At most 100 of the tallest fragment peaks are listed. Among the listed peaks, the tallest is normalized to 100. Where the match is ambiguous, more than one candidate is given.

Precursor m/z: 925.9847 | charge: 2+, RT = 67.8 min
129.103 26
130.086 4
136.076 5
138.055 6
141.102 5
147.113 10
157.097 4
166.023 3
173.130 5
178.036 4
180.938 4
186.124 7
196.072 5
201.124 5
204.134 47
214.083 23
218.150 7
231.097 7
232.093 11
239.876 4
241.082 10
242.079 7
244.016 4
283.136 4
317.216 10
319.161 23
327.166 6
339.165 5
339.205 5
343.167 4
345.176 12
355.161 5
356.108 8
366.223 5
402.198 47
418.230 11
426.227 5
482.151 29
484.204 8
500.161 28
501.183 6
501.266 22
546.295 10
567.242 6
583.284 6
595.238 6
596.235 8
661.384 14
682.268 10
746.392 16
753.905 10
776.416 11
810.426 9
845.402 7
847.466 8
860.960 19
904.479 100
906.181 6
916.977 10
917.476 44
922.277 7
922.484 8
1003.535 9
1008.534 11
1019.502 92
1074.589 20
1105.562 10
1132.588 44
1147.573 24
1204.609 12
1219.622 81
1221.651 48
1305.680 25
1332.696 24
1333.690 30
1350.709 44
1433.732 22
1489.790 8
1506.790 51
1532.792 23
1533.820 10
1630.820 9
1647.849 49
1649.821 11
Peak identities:
y1+ +K	147.113
y2+ +G	204.134
y3+ +D	319.161
y4+ +V	418.230
y5+ +Q	546.295
y7+ +SI	746.392
y9+ +TR	1003.535
y10+ +A	1074.589
y11+ +F	1221.651
y12+ +E	1350.709
y14+ +GV	1506.790
y14++	753.905
y15++ +I	810.426
y16++ +T	860.960
b2+ +(+43.01)-ST	232.093
b3+ +I	345.176
b4+ +G	402.198
b5+ +V	501.266
b10+	1105.562
b12+ +SI	1305.680
b13+ +Q	1433.732
b14+ +V	1532.792
b15+ +D	1647.849
y1-H2O+	129.103
y1-NH3+	130.086
y2-H2O+	186.124
y11-NH3+	1204.609
y12-H2O+	1332.696
y12-NH3+	1333.690
b2-H2O+	214.083
b3-H2O+	327.166
b15-NH3+	1630.820
prec-H2O++	916.977
prec-NH3++	917.476
internal-GV	157.097
internal-SI-CO	173.130
internal-SI	201.124
Best hit: (+43.01)-STIGVEFATRSIQVDGK
How sure: 0.99
Alternative assignments: none
PTMs: carbamylation on the N-terminus
Formula: C79H131N23O28
Calculated mass: 1849.9534 Da
Precursor mass error: +0.8 ppm
Intensity explained: 53%
Cleavages seen: 14 of 16
Measured neutral mass: 1849.955 Da
Order taken from the database: T9-R10, S11-I12

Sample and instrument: Taxonomy: Homo sapiens. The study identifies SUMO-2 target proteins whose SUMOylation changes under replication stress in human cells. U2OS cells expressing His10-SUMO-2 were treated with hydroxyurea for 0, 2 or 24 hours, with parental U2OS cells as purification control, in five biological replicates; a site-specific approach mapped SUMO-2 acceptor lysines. Sample conditions: strain: U2OS; treatment: hydroxyurea; time: 24 h; extract: His10-SUMO-2 conjugate purification (denaturing). The digestion used trypsin. Fragmentation was carried out by HCD.